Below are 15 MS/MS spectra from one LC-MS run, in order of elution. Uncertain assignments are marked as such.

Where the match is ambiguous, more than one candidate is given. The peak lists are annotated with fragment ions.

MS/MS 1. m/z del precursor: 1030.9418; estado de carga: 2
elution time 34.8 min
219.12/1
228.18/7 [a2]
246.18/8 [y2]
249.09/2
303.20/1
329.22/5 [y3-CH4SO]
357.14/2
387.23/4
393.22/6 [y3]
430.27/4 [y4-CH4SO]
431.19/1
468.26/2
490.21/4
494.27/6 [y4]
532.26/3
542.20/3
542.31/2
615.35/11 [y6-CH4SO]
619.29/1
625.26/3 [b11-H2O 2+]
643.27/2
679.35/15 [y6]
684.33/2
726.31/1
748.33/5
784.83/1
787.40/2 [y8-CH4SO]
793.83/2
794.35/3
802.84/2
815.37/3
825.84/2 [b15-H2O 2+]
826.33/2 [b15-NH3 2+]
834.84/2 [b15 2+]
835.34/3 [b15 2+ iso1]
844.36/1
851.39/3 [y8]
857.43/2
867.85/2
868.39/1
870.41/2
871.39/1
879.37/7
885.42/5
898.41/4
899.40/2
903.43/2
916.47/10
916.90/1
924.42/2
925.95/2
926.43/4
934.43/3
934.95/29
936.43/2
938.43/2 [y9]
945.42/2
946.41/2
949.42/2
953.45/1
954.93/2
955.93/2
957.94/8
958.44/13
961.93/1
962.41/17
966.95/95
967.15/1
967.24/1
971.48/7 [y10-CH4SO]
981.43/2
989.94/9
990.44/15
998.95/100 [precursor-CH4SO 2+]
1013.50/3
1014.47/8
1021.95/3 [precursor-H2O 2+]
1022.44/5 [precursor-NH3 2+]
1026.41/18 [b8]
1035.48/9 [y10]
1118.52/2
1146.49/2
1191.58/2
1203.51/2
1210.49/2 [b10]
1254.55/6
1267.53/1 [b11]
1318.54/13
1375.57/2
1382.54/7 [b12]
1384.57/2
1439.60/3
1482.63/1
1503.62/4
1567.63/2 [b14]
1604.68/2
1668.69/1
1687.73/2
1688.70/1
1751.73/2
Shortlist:
1. RVMESEM[Dioxidation]MPSGDGQTM[Oxidation]VK: speculative, 20%
2. RVMESEMM[Dioxidation]PSGDGQTM[Oxidation]VK: speculative, 15%
The site of the modification is ambiguous.

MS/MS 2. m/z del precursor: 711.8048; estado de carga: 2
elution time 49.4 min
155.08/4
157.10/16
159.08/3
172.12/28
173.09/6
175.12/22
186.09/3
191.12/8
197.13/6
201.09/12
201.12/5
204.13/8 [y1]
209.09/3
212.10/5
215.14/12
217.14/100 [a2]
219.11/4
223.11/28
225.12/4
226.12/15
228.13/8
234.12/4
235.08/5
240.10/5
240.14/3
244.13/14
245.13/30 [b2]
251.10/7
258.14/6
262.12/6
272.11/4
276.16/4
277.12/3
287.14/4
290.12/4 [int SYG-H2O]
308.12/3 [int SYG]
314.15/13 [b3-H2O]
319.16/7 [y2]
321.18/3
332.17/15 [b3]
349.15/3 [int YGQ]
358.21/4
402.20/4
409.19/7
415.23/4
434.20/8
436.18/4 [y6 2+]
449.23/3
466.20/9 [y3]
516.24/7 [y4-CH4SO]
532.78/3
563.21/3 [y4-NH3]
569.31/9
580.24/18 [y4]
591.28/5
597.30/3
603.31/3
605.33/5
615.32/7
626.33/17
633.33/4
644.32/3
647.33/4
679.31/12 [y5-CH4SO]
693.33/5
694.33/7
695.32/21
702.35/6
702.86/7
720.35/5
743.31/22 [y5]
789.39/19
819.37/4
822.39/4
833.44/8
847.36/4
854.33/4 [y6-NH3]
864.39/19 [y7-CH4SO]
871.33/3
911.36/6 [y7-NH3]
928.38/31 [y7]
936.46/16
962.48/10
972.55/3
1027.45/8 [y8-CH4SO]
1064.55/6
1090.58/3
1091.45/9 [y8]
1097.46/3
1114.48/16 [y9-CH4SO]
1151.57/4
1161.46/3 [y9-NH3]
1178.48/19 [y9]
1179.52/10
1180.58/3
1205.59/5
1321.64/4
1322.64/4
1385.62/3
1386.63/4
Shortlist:
1. MLSYGQYNM[Oxidation]DK[Carbamidomethyl]: fair, 70%

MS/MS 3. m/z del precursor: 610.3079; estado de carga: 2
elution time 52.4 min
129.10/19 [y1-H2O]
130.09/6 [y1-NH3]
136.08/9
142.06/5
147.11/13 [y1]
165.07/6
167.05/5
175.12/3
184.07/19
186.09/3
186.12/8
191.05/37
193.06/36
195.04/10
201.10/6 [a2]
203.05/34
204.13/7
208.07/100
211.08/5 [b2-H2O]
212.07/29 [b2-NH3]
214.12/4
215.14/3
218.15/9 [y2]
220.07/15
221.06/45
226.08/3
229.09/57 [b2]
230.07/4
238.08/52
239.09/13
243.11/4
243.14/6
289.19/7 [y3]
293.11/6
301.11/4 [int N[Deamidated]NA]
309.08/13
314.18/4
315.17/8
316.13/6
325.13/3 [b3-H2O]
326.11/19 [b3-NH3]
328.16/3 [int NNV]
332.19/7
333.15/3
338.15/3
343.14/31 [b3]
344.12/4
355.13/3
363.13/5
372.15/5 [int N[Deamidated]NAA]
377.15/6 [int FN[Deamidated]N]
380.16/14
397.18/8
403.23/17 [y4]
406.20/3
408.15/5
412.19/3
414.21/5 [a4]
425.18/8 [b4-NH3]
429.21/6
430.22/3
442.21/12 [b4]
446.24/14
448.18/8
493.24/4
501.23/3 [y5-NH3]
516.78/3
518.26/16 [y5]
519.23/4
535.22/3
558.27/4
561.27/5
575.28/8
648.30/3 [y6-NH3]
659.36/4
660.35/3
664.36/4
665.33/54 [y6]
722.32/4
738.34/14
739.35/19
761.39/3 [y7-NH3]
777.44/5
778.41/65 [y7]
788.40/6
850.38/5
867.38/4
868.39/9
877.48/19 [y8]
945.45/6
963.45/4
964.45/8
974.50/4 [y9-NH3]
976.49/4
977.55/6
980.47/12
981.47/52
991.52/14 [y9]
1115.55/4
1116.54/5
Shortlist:
1. NNNVIFN[Deamidated]NAAK: good, 95%
Precursor error: +1.6 ppm
Residues whose order the peaks leave open: none

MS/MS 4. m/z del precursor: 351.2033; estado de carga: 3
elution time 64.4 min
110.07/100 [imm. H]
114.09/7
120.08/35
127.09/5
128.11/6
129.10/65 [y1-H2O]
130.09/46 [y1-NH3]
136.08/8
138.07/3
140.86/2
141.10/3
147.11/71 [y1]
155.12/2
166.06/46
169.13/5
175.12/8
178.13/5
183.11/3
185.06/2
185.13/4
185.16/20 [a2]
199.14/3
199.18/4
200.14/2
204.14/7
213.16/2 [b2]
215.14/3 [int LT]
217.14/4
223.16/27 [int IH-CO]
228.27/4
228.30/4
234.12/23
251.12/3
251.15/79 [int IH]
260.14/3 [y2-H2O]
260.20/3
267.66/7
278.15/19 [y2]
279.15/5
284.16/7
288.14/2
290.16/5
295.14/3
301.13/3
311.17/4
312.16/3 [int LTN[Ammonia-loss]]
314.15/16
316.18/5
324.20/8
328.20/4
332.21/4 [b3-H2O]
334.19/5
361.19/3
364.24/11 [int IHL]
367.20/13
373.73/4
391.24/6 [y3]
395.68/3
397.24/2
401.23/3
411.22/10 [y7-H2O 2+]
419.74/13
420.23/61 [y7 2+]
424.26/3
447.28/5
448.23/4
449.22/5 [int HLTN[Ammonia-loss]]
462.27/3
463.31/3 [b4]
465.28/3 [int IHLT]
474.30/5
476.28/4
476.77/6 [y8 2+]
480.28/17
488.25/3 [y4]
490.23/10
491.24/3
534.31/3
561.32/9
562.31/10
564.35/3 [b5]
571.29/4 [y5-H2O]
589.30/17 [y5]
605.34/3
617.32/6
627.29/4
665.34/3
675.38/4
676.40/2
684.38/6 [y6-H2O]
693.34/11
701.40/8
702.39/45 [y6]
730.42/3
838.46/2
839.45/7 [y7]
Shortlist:
1. VIHLTN[Ammonia-loss]LMK: good, 90%
Precursor error: -1.4 ppm
Residues whose order the peaks leave open: none

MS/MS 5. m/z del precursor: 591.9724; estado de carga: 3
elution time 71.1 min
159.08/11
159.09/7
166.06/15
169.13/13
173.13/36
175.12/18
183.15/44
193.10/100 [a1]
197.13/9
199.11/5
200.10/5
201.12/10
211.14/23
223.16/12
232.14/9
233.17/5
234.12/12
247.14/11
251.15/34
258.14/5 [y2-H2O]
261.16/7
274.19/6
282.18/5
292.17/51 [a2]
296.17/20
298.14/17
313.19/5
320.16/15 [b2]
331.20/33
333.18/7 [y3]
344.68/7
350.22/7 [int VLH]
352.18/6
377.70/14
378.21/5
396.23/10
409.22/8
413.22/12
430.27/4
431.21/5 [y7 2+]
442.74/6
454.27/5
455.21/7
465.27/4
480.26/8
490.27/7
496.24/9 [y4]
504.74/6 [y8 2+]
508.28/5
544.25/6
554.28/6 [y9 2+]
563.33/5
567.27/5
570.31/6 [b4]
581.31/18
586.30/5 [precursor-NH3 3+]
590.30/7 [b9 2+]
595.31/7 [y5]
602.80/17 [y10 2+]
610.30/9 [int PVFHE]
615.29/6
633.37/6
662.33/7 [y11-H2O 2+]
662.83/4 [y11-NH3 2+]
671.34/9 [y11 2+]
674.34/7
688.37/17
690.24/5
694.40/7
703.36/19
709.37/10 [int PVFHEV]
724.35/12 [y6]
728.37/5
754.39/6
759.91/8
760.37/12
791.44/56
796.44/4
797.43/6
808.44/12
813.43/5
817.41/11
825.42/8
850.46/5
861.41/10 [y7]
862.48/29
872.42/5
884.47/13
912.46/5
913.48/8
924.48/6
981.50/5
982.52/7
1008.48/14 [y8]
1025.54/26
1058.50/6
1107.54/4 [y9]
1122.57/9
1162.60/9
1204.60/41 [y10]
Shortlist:
1. [Carbamidomethyl]-YVLHPVFHEVYGEK: fair, 70%

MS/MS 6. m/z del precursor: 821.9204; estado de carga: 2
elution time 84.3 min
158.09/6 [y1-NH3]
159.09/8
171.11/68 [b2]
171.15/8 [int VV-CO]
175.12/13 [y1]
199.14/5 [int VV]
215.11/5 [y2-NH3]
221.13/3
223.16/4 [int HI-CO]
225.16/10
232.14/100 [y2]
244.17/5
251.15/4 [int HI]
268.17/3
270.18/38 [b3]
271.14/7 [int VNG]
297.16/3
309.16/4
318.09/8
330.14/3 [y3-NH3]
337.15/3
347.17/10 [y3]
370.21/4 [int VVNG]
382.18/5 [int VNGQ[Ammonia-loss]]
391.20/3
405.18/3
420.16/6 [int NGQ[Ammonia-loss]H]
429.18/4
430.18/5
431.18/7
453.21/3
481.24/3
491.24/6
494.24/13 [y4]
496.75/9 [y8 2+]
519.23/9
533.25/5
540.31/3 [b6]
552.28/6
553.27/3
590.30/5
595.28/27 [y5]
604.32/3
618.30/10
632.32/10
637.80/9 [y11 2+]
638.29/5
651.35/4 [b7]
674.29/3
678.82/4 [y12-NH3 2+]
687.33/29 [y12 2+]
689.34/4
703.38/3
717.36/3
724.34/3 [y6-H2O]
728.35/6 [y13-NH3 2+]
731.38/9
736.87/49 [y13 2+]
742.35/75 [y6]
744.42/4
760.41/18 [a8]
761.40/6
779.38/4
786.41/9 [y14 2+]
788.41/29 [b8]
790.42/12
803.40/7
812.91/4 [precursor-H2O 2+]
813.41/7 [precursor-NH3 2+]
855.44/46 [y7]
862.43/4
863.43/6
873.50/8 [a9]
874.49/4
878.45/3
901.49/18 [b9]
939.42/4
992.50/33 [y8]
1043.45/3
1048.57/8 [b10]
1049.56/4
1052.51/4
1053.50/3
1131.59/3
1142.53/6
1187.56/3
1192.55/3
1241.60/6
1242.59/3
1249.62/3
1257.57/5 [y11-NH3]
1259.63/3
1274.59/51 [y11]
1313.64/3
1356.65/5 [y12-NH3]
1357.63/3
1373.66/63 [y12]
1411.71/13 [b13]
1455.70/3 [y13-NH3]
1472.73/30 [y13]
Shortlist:
1. AVVVNGQ[Ammonia-loss]HIFTFDGR: fair, 65%
2. AVVVN[Ammonia-loss]GQHIFTFDGR: speculative, 5%
The site of the modification is ambiguous.

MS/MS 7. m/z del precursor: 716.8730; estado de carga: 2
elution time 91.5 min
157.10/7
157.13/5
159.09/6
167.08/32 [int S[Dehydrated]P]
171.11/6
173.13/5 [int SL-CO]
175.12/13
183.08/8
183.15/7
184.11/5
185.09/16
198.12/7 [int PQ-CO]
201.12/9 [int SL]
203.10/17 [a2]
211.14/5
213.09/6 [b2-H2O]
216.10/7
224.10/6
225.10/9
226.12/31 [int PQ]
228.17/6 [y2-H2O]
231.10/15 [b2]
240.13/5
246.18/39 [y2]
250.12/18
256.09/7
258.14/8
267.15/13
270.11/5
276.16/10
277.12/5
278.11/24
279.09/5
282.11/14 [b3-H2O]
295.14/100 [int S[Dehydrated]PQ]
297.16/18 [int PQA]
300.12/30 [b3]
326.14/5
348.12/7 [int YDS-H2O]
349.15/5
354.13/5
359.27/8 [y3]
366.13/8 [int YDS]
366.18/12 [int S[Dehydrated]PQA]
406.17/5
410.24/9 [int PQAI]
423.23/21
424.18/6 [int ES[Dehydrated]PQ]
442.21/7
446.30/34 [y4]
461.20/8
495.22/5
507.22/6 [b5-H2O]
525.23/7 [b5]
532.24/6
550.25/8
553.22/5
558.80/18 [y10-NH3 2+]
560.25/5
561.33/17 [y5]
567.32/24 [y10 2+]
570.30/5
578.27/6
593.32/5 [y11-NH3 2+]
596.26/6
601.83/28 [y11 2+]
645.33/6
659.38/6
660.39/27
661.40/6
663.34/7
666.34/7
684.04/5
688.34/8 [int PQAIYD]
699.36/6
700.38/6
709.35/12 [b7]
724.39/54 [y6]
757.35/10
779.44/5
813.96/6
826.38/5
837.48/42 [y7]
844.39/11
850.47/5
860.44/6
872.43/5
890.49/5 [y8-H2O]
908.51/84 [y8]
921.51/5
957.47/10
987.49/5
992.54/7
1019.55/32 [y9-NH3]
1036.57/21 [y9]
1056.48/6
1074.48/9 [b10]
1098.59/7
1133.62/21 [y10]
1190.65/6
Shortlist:
1. TES[Dehydrated]PQAIYDSLVK: good, 90%
Precursor error: +4.8 ppm
Residues whose order the peaks leave open: T1-E2, V12-K13

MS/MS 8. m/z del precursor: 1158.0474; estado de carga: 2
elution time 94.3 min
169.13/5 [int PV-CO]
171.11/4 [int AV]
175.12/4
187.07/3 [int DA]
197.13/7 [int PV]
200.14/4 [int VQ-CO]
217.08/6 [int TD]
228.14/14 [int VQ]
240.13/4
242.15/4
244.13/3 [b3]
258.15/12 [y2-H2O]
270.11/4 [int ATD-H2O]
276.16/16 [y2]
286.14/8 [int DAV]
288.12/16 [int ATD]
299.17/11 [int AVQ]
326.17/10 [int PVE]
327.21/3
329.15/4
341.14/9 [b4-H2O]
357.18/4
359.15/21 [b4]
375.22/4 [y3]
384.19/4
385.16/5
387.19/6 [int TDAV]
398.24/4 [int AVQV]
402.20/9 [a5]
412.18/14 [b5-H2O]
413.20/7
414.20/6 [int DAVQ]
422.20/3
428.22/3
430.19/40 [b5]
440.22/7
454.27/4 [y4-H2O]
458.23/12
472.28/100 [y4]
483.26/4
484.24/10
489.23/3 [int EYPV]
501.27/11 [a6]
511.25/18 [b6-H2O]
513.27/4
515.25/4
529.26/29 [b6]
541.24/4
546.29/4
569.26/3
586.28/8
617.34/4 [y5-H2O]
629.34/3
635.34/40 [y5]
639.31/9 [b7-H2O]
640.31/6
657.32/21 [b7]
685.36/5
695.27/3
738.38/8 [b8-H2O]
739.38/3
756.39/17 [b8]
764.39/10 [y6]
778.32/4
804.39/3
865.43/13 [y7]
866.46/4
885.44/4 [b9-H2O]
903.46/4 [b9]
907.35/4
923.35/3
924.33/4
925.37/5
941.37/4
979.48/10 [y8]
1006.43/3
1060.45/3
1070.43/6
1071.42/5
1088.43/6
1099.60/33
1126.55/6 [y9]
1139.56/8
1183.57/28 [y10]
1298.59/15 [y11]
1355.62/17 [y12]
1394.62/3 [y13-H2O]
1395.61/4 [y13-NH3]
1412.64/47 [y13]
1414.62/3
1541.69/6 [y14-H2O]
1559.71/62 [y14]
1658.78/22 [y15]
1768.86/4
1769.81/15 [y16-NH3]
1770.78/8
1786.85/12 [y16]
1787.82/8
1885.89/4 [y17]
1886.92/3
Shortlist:
1. AATDAVQVFGGN[Deamidated]GFNTEYPVEK: firm, 99%
Precursor error: +2.1 ppm
Residues whose order the peaks leave open: A1-T3, E21-K22

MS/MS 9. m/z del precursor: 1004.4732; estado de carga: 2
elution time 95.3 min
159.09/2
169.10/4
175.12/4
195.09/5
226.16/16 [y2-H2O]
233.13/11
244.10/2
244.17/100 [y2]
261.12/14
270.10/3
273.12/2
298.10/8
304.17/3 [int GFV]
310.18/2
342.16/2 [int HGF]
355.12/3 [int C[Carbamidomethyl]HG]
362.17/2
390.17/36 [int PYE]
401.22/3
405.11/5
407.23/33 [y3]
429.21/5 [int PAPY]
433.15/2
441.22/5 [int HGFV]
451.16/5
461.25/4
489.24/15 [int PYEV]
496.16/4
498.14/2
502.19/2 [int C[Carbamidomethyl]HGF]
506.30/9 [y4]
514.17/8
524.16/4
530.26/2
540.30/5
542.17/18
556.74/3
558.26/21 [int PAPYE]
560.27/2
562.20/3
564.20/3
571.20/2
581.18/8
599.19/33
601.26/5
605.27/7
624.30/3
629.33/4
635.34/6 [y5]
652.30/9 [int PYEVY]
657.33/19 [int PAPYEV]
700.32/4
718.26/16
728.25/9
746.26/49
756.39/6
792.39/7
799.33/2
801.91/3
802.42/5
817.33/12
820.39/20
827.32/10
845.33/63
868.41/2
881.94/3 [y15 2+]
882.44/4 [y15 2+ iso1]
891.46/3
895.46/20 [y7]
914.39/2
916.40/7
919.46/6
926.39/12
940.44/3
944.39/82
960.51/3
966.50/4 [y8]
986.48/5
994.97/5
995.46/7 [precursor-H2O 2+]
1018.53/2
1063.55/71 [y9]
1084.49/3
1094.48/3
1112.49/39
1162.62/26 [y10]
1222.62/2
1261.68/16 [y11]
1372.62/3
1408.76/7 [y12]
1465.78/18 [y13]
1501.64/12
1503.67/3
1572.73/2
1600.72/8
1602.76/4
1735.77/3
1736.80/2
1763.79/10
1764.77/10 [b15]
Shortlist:
1. [Carbamyl]-SDC[Carbamidomethyl]HGFVVPAPYEVYPK: tentative, 55%

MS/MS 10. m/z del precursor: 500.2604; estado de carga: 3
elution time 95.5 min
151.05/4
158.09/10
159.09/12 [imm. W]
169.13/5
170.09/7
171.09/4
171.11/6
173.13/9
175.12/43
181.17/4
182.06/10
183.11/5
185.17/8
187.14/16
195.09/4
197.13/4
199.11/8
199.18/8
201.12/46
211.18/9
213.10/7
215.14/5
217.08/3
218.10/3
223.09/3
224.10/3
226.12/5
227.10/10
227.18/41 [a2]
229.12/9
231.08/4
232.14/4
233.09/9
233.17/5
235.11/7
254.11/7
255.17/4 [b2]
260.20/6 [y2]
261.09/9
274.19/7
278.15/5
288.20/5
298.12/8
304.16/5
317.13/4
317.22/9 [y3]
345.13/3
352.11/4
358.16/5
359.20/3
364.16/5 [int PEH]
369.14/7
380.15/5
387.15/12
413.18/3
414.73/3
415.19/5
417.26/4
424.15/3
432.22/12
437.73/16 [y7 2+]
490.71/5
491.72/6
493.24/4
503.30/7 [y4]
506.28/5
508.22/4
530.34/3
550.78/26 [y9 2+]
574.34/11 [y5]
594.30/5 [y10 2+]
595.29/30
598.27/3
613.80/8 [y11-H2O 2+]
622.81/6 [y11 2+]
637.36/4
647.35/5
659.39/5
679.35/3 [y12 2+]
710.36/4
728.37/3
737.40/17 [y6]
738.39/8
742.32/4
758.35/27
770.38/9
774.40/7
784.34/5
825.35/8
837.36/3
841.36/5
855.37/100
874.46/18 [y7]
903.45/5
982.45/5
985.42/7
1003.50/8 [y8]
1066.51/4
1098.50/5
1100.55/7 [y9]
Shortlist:
1. [Acetyl]-VIGSPEHYAWGIK: good, 85%
Precursor error: -1.5 ppm
Residues whose order the peaks leave open: I12-K13

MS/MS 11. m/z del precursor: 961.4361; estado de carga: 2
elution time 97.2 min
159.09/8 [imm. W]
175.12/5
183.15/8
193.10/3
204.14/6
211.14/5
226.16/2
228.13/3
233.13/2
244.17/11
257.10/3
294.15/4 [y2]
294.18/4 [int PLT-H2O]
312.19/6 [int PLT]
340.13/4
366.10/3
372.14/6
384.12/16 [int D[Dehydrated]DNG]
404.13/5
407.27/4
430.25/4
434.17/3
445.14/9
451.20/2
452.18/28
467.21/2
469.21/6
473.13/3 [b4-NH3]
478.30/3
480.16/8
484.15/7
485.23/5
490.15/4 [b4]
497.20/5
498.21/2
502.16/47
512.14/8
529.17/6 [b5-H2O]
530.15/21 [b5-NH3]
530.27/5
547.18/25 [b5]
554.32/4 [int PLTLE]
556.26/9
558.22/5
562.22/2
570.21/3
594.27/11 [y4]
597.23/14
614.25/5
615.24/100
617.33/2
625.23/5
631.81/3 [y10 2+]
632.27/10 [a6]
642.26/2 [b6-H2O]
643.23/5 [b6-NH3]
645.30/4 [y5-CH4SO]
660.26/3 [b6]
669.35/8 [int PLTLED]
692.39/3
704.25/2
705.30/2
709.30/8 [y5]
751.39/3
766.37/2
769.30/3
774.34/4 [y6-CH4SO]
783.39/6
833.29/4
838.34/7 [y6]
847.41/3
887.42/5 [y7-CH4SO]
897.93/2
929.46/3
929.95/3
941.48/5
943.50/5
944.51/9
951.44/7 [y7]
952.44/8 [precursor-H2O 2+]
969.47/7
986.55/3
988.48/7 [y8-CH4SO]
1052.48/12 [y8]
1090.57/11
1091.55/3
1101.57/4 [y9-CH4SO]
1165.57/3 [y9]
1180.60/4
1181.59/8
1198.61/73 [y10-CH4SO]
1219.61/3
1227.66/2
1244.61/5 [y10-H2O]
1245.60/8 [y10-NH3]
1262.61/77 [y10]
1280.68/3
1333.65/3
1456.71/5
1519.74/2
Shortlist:
1. YD[Dehydrated]DNGIPLTLEDNWM[Oxidation]K: tentative, 45%
2. YDD[Dehydrated]NGIPLTLEDNWM[Oxidation]K: tentative, 45%
The site of the modification is ambiguous.

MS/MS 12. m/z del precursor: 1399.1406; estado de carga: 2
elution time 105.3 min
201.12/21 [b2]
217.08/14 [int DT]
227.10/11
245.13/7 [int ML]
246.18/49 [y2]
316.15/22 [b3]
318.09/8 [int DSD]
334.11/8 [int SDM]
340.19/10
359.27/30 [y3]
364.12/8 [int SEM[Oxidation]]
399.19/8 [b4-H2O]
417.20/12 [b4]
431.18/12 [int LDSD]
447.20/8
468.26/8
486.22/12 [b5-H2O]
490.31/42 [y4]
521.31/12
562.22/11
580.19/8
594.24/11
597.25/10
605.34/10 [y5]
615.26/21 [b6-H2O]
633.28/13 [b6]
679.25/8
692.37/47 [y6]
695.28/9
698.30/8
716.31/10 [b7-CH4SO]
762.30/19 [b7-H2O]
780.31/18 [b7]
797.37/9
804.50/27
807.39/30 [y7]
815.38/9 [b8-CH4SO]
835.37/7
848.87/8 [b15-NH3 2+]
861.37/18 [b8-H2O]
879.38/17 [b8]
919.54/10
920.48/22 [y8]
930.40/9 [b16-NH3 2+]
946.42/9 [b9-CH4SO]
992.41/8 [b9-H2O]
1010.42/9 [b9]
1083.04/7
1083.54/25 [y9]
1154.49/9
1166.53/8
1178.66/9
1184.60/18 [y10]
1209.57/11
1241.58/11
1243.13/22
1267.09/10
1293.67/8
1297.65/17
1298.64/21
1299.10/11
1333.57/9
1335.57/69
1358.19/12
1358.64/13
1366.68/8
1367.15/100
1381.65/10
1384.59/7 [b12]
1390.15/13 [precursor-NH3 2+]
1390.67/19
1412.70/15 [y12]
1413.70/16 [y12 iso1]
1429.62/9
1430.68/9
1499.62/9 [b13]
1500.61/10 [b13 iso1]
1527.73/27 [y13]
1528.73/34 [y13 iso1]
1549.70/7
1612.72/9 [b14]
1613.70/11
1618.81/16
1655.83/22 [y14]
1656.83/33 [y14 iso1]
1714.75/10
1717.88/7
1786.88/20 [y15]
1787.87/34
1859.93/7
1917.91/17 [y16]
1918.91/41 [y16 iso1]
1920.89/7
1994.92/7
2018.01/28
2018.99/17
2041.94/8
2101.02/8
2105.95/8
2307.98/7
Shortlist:
1. TVDTSEM[Oxidation]VMMKDDLTYLDSDMLVK at M+1: firm, 99%
Residues whose order the peaks leave open: T1-V2, S5-E6, V23-K24

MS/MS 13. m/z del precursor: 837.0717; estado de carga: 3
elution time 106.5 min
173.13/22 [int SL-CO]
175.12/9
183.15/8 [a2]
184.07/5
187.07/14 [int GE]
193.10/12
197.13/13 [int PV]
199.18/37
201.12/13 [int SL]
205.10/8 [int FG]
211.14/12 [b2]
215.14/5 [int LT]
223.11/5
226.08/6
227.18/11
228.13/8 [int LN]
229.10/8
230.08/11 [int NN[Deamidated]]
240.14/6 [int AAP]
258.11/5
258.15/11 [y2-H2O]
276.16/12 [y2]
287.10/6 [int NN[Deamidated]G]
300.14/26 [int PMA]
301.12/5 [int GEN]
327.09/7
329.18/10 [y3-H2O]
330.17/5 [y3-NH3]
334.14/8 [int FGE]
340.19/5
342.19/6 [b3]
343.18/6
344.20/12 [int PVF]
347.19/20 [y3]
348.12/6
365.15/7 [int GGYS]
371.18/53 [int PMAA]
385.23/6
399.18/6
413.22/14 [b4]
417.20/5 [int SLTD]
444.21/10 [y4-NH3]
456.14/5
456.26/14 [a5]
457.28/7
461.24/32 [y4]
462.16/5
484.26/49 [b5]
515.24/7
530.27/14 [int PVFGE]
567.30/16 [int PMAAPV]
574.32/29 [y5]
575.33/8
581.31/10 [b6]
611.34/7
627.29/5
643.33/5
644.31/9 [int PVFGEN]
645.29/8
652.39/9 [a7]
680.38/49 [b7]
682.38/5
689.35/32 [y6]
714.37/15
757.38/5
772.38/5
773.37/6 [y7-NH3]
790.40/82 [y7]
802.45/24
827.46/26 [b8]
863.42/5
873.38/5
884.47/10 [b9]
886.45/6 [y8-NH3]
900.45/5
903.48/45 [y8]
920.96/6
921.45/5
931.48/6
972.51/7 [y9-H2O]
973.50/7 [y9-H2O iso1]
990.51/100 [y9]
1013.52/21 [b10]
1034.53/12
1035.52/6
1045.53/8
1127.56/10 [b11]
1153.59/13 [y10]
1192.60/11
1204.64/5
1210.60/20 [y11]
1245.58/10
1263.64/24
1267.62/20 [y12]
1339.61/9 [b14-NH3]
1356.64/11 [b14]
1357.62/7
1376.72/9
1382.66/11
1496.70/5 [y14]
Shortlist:
1. IPMAAPVFGENN[Deamidated]GGYSLTDLNAEK: good, 85%
Precursor error: +3.6 ppm
Residues whose order the peaks leave open: I1-P2, E23-K24

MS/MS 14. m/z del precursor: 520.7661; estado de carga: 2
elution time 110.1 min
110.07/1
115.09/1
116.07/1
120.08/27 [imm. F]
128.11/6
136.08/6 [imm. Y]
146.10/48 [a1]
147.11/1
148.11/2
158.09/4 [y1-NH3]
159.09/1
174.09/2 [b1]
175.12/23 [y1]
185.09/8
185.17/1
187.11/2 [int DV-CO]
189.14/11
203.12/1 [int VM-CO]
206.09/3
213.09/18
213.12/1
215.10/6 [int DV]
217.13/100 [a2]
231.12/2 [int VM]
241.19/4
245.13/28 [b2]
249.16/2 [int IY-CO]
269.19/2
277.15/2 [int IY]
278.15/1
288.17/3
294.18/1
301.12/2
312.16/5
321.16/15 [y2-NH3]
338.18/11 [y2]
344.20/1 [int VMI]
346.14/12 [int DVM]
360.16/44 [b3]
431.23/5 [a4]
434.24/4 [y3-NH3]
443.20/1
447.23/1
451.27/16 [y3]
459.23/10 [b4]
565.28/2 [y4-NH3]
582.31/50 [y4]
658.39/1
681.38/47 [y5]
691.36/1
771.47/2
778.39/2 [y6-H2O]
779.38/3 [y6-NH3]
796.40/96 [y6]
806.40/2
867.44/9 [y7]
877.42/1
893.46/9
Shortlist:
1. [Delta:H(2)C(2)]-FADVMIYR: good, 85%
Precursor error: +1.5 ppm
Residues whose order the peaks leave open: none

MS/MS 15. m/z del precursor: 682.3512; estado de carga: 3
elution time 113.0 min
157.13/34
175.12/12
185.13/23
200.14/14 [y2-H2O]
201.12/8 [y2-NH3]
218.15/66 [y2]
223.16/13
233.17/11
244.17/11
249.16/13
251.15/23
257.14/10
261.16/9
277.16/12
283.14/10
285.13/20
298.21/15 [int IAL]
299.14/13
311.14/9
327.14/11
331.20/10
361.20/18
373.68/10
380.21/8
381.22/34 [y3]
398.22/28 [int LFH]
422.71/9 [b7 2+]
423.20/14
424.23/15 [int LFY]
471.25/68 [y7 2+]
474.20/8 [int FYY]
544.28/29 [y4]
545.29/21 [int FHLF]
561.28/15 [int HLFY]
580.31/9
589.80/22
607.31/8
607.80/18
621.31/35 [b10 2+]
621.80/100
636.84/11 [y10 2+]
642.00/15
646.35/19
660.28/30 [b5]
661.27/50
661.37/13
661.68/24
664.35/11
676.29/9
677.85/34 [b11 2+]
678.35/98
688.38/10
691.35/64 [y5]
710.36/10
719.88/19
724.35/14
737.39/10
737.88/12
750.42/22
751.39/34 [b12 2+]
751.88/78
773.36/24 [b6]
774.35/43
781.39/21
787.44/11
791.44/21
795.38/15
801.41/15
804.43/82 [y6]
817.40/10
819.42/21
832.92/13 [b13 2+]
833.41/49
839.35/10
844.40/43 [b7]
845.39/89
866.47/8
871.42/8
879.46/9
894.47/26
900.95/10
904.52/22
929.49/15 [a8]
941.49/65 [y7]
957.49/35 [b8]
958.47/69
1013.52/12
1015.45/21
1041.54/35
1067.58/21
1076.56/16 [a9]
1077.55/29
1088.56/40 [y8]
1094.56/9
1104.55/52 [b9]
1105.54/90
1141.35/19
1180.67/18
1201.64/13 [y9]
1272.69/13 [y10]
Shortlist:
1. M[Carbamidomethyl]RDEAIALFHLFYYAK: speculative, 30%
2. MRDE[Carbamidomethyl]AIALFHLFYYAK: speculative, 20%
3. MRD[Carbamidomethyl]EAIALFHLFYYAK: speculative, 20%
The site of the modification is ambiguous.

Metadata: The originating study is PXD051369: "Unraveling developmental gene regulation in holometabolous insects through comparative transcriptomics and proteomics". Source species: Bombyx mori. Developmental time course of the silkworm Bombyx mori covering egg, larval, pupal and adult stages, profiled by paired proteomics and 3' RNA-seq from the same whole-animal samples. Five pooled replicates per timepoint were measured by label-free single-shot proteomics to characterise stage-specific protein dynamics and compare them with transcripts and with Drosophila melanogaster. Sample details: material: whole animal; time: pupa, day 3 post-pupation; stage: pupa. The protease used was trypsin. Fragmentation: HCD; instrument: Orbitrap Exploris 480.